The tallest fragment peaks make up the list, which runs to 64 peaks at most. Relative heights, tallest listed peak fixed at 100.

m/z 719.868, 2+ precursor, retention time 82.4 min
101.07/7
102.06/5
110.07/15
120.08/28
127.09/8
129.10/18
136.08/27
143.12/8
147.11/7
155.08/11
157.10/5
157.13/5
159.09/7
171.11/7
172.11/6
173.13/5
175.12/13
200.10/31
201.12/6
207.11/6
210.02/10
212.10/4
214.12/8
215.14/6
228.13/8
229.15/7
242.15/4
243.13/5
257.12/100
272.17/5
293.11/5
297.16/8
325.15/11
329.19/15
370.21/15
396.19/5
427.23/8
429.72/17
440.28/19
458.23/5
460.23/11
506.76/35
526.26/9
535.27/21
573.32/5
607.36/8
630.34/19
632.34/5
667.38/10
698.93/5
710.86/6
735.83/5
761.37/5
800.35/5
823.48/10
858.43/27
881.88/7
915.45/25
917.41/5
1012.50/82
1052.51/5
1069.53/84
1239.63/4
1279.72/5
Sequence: (carb)-GVGLGPGPMGLMGPR
Assignment confidence: 0.99
Molecular formula: C61H103N19O17S2; Monoisotopic mass: 1437.7221 Da; Share of listed intensity explained: 69%; Protein match: Collagen alpha-2(I) chain (COL1A2, P08123); Position in protein: 85-99
Annotated peaks: y1+ (175.12); y2+ (272.17); y3+ (329.19); y4+ (460.23); y5+ (573.32); y6+ (630.34); y7+ (761.37); y8+ (858.43); y8++ (429.72); y9+ (915.45); y9++ (458.23); y10+ (1012.50); y10++ (506.76); y11+ (1069.53); y11++ (535.27); y13+ (1239.63); b2+ (200.10); b3+ (257.12); b4+ (370.21); b5+ (427.23); y11-NH3+ (1052.51); a2+ (172.11); p-H2O++ (710.86); int GP-CO (127.09); int VG-CO (129.10); int GL-CO (143.12); int GP (155.08); int VG (157.10); int GL (171.11); int GPG (212.10); int GLG (228.13)

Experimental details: The material is from Homo sapiens. The proteins had been digested by trypsin. Precursors were fragmented using HCD.